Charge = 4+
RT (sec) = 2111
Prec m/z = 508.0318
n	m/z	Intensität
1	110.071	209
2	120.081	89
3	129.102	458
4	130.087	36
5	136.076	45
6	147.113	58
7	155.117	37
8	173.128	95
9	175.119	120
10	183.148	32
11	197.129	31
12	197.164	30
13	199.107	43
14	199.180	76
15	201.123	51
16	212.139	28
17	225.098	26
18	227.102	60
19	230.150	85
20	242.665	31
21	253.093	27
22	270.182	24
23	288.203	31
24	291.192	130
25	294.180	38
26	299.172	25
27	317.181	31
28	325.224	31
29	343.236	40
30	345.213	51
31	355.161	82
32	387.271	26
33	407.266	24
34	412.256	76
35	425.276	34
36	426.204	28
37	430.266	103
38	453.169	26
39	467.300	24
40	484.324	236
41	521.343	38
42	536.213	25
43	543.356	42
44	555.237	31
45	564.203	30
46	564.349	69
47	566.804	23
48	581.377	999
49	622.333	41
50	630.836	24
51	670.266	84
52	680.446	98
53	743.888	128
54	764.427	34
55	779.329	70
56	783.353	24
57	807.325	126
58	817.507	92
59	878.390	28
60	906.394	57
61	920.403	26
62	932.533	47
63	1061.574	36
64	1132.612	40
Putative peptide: LSTKLPEQAEDHVPPVLR - 0.99
Modifications: none
Theoretical neutral mass: 2028.1004 Da
Mass error: -1.1 ppm
Bond coverage: 14 of 17
Order taken from the database: L1-S2, T3-K4, P6-E7
Assigned peaks: 175.12 y1 | 288.20 y2 | 387.27 y3 | 484.32 y4 | 242.67 y4(2+) | 581.38 y5 | 291.19 y5(2+) | 680.45 y6 | 817.51 y7 | 932.53 y8 | 1061.57 y9 | 1132.61 y10 | 566.80 y10(2+) | 630.84 y11(2+) | 743.89 y13(2+) | 201.12 b2 | 430.27 b4 | 543.36 b5 | 467.30 y4-NH3 | 564.35 y5-NH3 | 412.26 b4-H2O | 173.13 a2 | 197.13 int VP | 199.11 int PE-CO | 212.14 int TK-H2O | 225.10 int DH-CO | 227.10 int PE | 230.15 int TK | 253.09 int DH | 294.18 int VPP | 299.17 int STK-H2O | 317.18 int STK | 325.22 int TKL-H2O | 343.24 int TKL | 355.16 int PEQ | 407.27 int PPVL | 453.17 int AEDH | 555.24 int PEQAE | 670.27 int PEQAED | 110.07 immonium H

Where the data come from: Recorded for this sample: run type: standard. The fragments were produced by HCD. Material: synthetic peptides.